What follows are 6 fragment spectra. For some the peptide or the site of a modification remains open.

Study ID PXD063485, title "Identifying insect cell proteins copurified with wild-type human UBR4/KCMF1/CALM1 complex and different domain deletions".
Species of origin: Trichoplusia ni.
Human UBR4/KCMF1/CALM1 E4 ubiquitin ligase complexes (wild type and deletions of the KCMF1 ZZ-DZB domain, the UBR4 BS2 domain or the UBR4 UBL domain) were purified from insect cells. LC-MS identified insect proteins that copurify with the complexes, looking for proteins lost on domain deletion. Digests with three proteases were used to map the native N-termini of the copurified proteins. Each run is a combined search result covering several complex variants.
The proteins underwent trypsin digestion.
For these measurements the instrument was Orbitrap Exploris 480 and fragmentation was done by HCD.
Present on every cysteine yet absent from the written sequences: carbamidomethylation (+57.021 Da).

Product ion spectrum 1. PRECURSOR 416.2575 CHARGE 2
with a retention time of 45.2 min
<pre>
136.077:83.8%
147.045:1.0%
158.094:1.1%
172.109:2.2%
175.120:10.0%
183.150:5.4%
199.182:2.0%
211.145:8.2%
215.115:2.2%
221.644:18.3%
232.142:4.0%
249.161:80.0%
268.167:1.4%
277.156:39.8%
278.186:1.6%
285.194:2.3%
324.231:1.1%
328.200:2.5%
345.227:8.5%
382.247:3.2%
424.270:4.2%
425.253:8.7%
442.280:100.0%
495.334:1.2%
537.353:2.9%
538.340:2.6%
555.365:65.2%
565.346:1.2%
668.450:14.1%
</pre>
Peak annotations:
175.12 → y1
232.14 → y2
345.23 → y3
442.28 → y4
221.64 → y4^2+
555.37 → y5
278.19 → y5^2+
277.16 → b2
158.09 → y1-NH3
215.12 → y2-NH3
328.20 → y3-NH3
424.27 → y4-H2O
425.25 → y4-NH3
538.34 → y5-NH3
249.16 → a2
183.15 → internal LP-CO
211.15 → internal LP
268.17 → internal PLG
324.23 → internal LPL
136.08 → immonium Y
Shortlist: {"LYLPLGR": "tentative", "LYLLPGR": "doubtful"}
These differ by one swap of neighbours.

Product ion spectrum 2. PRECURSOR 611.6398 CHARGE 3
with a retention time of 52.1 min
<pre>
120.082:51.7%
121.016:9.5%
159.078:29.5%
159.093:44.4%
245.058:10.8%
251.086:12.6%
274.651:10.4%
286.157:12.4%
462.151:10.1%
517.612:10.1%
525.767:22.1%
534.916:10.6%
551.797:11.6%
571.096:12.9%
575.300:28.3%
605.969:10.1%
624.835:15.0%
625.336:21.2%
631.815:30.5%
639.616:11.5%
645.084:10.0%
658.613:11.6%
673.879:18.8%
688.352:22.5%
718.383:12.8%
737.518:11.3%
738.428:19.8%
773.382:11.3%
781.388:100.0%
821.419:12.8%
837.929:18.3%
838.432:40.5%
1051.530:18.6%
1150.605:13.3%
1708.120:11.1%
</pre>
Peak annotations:
551.80 → y10^2+
631.82 → y11^2+
688.35 → y12^2+
781.39 → y14^2+
837.93 → y15^2+
159.08 → b2
605.97 → precursor-NH3^3+
Shortlist: {"SALGELCGCVRELAAAR": "fairly confident"}
Elemental formula: C74H129N25O25S2; Mass error: -3.1 ppm; Bonds covered: 5 of 16; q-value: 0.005; Taxon: Trichoplusia ni; Order not shown by the fragments: S1-A2, G4-E5, G8-R17

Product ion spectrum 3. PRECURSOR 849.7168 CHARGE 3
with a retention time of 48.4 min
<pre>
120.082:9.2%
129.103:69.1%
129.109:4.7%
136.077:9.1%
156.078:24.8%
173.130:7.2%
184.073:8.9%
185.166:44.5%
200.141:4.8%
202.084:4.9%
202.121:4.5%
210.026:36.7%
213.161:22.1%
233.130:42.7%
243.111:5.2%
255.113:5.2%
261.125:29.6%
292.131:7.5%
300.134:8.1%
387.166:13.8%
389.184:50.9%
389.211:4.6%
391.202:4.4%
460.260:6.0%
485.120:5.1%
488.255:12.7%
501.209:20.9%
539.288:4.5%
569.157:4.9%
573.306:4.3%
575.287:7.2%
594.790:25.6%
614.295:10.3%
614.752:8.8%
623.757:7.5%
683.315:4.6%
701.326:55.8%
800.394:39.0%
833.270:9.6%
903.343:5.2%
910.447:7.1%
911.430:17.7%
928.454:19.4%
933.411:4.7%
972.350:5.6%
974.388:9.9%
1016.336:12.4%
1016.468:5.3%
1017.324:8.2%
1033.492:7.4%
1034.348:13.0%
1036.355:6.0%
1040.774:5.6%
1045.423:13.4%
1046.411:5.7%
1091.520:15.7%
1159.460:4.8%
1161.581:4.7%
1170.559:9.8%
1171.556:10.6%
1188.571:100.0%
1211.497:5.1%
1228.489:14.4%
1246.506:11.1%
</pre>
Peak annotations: none
Shortlist: not identified

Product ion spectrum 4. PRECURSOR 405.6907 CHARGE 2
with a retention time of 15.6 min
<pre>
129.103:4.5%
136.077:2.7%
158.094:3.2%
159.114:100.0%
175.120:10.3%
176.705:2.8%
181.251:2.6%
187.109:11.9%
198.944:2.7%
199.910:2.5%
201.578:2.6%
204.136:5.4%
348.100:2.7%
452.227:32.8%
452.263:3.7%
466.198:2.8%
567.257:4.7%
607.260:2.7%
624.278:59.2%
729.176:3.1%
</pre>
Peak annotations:
175.12 → y1
452.23 → y4
567.26 → y5
624.28 → y6
187.11 → b2
158.09 → y1-NH3
159.11 → a2
136.08 → immonium Y
Shortlist: {"SVGDGGYR": "fairly confident"}
Elemental formula: C33H51N11O13; Mass error: +0.1 ppm; Bonds covered: 4 of 7; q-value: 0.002; Taxon: Trichoplusia ni; Order not shown by the fragments: S1-V2, G5-Y7

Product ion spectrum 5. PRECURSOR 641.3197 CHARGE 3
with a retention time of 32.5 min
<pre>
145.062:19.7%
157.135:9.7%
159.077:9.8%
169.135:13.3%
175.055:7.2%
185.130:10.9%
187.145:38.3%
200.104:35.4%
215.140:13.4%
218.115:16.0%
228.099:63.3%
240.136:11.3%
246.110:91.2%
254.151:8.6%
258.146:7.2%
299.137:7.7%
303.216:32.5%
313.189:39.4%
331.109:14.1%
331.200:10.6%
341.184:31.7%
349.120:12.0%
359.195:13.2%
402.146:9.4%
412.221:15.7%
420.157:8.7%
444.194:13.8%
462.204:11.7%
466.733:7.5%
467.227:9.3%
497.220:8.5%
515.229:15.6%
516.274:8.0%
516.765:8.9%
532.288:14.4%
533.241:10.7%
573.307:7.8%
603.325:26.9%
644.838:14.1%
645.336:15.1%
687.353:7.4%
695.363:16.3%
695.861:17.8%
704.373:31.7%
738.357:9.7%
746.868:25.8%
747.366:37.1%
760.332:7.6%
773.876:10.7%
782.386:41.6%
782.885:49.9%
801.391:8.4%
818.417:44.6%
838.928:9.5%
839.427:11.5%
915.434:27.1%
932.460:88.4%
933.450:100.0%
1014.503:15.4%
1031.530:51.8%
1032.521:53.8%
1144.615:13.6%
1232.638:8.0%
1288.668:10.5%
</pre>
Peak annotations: none
Shortlist: no peptide assigned

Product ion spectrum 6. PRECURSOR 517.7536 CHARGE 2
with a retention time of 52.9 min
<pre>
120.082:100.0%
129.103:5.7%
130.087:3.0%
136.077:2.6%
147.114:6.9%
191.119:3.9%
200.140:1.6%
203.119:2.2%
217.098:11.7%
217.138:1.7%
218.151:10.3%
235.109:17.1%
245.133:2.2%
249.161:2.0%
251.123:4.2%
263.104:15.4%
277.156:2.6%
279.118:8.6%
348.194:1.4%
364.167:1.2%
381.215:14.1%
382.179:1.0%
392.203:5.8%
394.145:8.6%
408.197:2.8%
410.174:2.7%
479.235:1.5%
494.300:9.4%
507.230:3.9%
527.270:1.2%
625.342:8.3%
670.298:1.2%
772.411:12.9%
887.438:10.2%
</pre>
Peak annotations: none
Shortlist: no reliable match